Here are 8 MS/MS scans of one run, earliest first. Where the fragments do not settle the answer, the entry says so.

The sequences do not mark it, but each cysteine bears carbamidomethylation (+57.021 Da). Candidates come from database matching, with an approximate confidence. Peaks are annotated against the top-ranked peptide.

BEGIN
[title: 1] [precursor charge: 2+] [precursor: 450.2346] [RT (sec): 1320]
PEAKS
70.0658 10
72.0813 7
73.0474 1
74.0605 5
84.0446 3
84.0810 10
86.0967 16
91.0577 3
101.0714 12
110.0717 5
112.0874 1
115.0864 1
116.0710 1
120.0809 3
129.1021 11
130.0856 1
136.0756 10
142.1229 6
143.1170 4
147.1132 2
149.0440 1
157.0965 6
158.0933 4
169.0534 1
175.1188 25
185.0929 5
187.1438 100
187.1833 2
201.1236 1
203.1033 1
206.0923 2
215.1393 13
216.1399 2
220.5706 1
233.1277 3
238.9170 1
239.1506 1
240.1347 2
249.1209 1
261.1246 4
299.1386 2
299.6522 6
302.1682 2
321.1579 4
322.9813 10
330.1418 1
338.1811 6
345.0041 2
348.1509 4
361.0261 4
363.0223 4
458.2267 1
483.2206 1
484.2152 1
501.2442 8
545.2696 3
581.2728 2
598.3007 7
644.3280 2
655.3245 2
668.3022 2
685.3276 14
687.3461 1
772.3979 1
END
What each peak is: y1+ +R = 175.1188, y2+ +Y = 338.1811, y3+ +Y = 501.2442, y4+ +P = 598.3007, y4++ = 299.6522, y5+ +S = 685.3276, b2+ +TI = 215.1393, b3+ +S = 302.1682, y1-NH3+ = 158.0933, y2-NH3+ = 321.1579, y3-NH3+ = 484.2152, y4-NH3+ = 581.2728, y5-NH3+ = 668.3022, a1+ = 74.0605, a2+ = 187.1438, int(SP-CO) = 157.0965, int(SP) = 185.0929, int(IS) = 201.1236, int(PY-CO) = 233.1277, int(PY) = 261.1246, immonium P = 70.0658, immonium L/I = 86.0967, immonium R-NH3 = 112.0874, immonium Y = 136.0756
Putative peptide: TISPYYR, 0.98
Calculated monoisotopic mass: 898.4549 Da; Organism: Mus musculus; Order taken from the database: T1-I2

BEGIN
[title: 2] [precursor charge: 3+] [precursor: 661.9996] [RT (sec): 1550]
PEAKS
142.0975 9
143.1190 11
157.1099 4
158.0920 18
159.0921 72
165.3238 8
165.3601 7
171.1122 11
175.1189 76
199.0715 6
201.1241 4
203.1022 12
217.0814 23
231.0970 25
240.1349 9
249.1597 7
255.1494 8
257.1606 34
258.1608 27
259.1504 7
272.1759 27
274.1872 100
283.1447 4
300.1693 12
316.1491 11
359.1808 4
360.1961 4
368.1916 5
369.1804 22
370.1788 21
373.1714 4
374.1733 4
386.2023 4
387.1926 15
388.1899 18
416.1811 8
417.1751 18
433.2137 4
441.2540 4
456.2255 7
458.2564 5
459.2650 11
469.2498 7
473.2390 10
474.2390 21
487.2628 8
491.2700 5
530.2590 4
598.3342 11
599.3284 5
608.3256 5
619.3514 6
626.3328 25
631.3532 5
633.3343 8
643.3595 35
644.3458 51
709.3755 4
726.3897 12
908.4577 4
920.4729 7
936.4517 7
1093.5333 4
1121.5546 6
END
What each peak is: y1+ +R = 175.1189, y4+ +YFL = 598.3342, y5+ +Q = 726.3897, y7+ +GH = 920.4729, b7+ = 936.4517, y1-H2O+ = 157.1099, y1-NH3+ = 158.0920, y5-NH3+ = 709.3755, b3-H2O+ = 388.1899, a2+ = 249.1597, a7+ = 908.4577
Putative peptide: LYERPNYQGHQYFLR, 0.90
Calculated monoisotopic mass: 1982.9751 Da; Order taken from the database: L1-Y7, G9-H10, Y12-L14

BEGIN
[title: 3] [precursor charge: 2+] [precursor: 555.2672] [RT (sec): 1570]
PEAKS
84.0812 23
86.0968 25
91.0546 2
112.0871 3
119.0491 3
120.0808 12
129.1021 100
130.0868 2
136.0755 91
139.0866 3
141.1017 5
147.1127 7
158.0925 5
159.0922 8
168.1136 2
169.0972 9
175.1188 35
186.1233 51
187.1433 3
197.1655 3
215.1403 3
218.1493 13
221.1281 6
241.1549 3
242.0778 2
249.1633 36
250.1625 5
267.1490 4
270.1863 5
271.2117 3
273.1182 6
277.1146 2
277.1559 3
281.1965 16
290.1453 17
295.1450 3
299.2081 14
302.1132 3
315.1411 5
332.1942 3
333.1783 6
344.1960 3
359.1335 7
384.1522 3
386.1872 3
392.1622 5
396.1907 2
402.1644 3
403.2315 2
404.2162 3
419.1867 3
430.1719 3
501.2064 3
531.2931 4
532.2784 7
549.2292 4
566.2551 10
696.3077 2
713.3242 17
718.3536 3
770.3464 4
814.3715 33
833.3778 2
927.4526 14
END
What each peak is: y1+ +K = 147.1127, y2+ +A = 218.1493, y3+ +N[Deamidated] = 333.1783, y4+ +A = 404.2162, y6+ +GA = 532.2784, y7+ +W = 718.3536, y8+ +D = 833.3778, b2+ +YL = 277.1559, y1-H2O+ = 129.1021, y1-NH3+ = 130.0868, a2+ = 249.1633, int(DWG) = 359.1335, int(DWGA) = 430.1719, immonium K-NH3 = 84.0812, immonium L/I = 86.0968, immonium Y = 136.0755, immonium W = 159.0922
Putative peptide: YLDWGAAN[Deamidated]AK, 0.90
Calculated monoisotopic mass: 1108.5189 Da; Organism: Mus musculus; Order taken from the database: Y1-L2, G5-A6

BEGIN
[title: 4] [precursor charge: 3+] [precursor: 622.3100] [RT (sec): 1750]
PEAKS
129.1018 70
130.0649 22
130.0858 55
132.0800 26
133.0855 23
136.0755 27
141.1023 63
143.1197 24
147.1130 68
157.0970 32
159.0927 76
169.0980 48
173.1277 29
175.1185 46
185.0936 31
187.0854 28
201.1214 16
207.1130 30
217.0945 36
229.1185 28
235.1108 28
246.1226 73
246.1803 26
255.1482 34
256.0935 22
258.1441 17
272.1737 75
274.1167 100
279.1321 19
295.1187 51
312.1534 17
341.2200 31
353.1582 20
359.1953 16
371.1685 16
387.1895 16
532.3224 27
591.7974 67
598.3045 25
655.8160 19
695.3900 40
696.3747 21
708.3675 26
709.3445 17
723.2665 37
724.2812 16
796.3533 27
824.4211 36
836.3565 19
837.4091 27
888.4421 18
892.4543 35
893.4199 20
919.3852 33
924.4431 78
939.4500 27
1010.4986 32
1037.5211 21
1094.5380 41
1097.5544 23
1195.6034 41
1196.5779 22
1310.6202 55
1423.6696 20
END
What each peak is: y1+ +K = 147.1130, y5+ = 708.3675, y6+ +E = 837.4091, y7+ +S = 924.4431, y8+ +L = 1037.5211, y9+ +G = 1094.5380, y10+ +T = 1195.6034, y10++ = 598.3045, y11+ +D = 1310.6202, y11++ = 655.8160, b2+ +AP = 169.0980, y1-H2O+ = 129.1018, y1-NH3+ = 130.0858, y2-H2O+ = 258.1441, y15-H2O++ = 888.4421, b10-H2O+ = 1010.4986, a2+ = 141.1023, int(PSW-H2O) = 353.1582, int(PSW) = 371.1685, int(IDTG) = 387.1895, immonium W = 159.0927
Putative peptide: APSWIDTGLSEM[Dioxidation]RLEK, 0.85
Calculated monoisotopic mass: 1863.9037 Da; Organism: Mus musculus; Order taken from the database: A1-P2, S3-I5, M12-E15

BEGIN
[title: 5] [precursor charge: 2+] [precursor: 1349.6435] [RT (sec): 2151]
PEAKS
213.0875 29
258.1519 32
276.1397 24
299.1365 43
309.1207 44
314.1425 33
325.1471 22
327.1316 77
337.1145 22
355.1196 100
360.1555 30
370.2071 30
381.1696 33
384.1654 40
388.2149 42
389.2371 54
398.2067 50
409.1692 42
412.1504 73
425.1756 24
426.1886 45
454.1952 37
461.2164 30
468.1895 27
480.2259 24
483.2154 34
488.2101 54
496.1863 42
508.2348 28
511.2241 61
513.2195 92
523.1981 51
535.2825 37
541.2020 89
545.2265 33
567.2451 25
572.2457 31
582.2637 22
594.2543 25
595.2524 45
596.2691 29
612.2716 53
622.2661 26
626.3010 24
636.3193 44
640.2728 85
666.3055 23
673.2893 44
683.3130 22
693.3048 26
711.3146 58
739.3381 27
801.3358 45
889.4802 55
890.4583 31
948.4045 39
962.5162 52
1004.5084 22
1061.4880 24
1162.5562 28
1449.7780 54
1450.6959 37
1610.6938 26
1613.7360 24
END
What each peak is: y3+ +LEK = 389.2371, y8+ = 962.5162, b5+ = 454.1952, b6+ +W = 640.2728, b7+ +V = 739.3381, b6-H2O+ = 622.2661, a6+ = 612.2716
Putative peptide: VEN[Ammonia-loss]GAWVAFEYPDFQGQQFILEK, 0.35

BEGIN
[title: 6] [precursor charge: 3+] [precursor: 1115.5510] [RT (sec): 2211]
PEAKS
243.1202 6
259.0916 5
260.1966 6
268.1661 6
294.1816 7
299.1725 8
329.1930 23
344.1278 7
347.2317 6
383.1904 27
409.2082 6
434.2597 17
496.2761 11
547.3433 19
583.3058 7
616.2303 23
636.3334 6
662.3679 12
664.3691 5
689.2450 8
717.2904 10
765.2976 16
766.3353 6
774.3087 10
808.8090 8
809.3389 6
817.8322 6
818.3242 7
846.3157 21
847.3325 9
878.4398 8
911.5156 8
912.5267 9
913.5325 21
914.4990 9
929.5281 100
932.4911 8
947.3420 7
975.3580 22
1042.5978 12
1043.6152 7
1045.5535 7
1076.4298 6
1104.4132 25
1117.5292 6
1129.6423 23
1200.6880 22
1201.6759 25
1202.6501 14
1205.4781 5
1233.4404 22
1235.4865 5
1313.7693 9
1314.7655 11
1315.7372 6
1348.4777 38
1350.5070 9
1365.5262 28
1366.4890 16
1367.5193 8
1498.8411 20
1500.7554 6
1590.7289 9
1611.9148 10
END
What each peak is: y2+ +LK = 260.1966, y3+ +S = 347.2317, y4+ +S = 434.2597, y5+ +L = 547.3433, y6+ +D = 662.3679, y9+ +PGL = 929.5281, y10+ +L = 1042.5978, y11+ +S = 1129.6423, y12+ +A = 1200.6880, y13+ +L = 1313.7693, y15+ +GQ = 1498.8411, y16+ +L = 1611.9148, b5+ = 616.2303, b7+ +TE = 846.3157, b8+ +E = 975.3580, b9+ +E = 1104.4132, b10+ +E = 1233.4404, b11+ +D = 1348.4777, b13++ +KA = 774.3087, b14++ +S = 817.8322, y9-H2O+ = 911.5156, b2-H2O+ = 243.1202, b13-H2O++ = 765.2976, b14-H2O++ = 808.8090, b30-H2O++ = 1590.7289, a7+ = 818.3242, int(EE) = 259.0916, int(LPG) = 268.1661, int(LGQ) = 299.1725, int(PGLD) = 383.1904, int(PGLDL) = 496.2761, int(PGLDLS) = 583.3058, y9-H2O+ isotope = 912.5267, y13+ isotope = 1314.7655
Putative peptide: M[Oxidation]IEED[Dehydrated]TEEEEDKASVLGQLASLPGLDLSSLK, 0.35 or M[Oxidation]IE[Dehydrated]EDTEEEEDKASVLGQLASLPGLDLSSLK, 0.20 or M[Oxidation]IEE[Dehydrated]DTEEEEDKASVLGQLASLPGLDLSSLK, 0.20
Same sequence; the site is what is uncertain.

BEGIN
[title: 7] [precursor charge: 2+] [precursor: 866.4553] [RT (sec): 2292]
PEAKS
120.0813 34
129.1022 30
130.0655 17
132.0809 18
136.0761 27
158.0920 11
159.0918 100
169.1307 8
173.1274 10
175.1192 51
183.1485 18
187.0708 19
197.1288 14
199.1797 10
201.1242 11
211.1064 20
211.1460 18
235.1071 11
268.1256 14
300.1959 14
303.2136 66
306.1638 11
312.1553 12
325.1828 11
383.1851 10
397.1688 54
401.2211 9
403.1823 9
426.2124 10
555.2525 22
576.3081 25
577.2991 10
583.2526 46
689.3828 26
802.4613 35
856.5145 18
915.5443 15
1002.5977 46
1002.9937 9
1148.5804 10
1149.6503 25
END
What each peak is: y1+ +R = 175.1192, y2+ +K = 303.2136, y5+ +ASD = 576.3081, y6+ +L = 689.3828, y7+ +L = 802.4613, y8+ +I = 915.5443, y9+ +S = 1002.5977, y10+ +F = 1149.6503, b2+ +IN[Ammonia-loss] = 211.1064, b3+ +G = 268.1256, b4+ +E = 397.1688, b5+ +W = 583.2526, y1-NH3+ = 158.0920, y3-NH3+ = 401.2211, a5+ = 555.2525, int(SI-CO) = 173.1274, int(GE) = 187.0708, int(SI) = 201.1242, int(FS) = 235.1071, immonium F = 120.0813, immonium W = 159.0918
Putative peptide: IN[Ammonia-loss]GEWFSILLASDKR, 0.75

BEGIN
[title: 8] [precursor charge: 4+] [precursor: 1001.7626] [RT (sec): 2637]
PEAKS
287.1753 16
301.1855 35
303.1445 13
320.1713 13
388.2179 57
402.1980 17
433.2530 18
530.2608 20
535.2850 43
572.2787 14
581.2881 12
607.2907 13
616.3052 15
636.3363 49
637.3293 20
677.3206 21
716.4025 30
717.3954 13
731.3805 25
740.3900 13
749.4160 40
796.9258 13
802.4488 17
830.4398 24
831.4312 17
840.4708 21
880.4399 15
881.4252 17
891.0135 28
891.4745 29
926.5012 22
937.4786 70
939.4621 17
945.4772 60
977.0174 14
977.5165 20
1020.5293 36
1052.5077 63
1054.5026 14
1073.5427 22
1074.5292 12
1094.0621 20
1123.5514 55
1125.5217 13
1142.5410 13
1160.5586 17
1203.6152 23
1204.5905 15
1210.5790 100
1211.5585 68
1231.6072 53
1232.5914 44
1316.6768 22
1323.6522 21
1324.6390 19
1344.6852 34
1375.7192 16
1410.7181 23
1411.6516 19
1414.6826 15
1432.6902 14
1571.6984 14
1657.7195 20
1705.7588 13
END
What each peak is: y6+ = 716.4025, y12++ = 740.3900, y14++ +SL = 840.4708, y16++ +AT = 926.5012, y17++ +T = 977.0174, y18++ +S = 1020.5293, y19++ +F = 1094.0621, b2+ +[Delta:H(2)C(2)]-LF = 287.1753, b3+ +D = 402.1980, b4+ +Q = 530.2608, b5+ +F = 677.3206, b7+ +FG = 881.4252, y11-NH3+ = 1375.7192, y17++ isotope = 977.5165
Putative peptide: [Delta:H(2)C(2)]-LFDQFFGEHLLESDLFSTATSLSPFYLRPPSFLR, 0.35

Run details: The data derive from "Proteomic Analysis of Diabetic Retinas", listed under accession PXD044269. The sample was prepared from Mus musculus. The sample: strain: C57BL/6J; material: retina; extract: global proteome (no glycan enrichment). Digested with trypsin. The spectra come from LTQ Orbitrap Velos, and fragmentation was by HCD.